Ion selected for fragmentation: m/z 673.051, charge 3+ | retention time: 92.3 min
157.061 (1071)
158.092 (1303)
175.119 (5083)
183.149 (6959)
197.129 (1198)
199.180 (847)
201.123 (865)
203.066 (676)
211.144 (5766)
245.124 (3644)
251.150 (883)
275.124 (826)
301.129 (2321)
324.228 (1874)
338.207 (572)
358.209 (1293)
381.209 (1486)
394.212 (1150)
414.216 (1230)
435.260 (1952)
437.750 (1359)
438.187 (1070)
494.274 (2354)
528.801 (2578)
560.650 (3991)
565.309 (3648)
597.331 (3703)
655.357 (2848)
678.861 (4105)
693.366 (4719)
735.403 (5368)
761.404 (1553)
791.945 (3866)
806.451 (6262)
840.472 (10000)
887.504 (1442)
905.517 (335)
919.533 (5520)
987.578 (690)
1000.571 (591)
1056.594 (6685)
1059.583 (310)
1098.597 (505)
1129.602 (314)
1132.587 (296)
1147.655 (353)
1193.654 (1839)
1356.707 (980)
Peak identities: y1 = 175.119 | y4 = 494.274 | y5 = 565.309 | y6 = 693.366 | y7 = 806.451 | y8 = 919.533 | y9 = 1056.594 | y9^2 = 528.801 | y10 = 1193.654 | y10^2 = 597.331 | y11 = 1356.707 | y11^2 = 678.861 | y12^2 = 735.403 | y13^2 = 791.945 | y14^2 = 840.472 | y14^3 = 560.650 | b3 = 338.207 | b4 = 435.260 | y1-NH3 = 158.092 | a2 = 197.129 | internal LP-CO = 183.149 | internal LP = 211.144 | internal HL = 251.150 | internal HH = 275.124 | internal YH = 301.129 | internal LLP = 324.228 | internal IYH = 414.216 | internal YHH = 438.187 | internal PLIYHH = 761.404
Likeliest peptide: (pyro)-ELLPLIYHHLLQAGYVR
How sure: likely
Competing matches: none close

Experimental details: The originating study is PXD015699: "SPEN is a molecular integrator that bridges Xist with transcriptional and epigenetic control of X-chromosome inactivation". Species of origin: Mus musculus. The sample: material: nuclear extract; extract: GFP-trap immunoprecipitate. Enzymatic digestion was performed using trypsin. The instrument in this experiment was Q Exactive HF-X; ions were fragmented by HCD.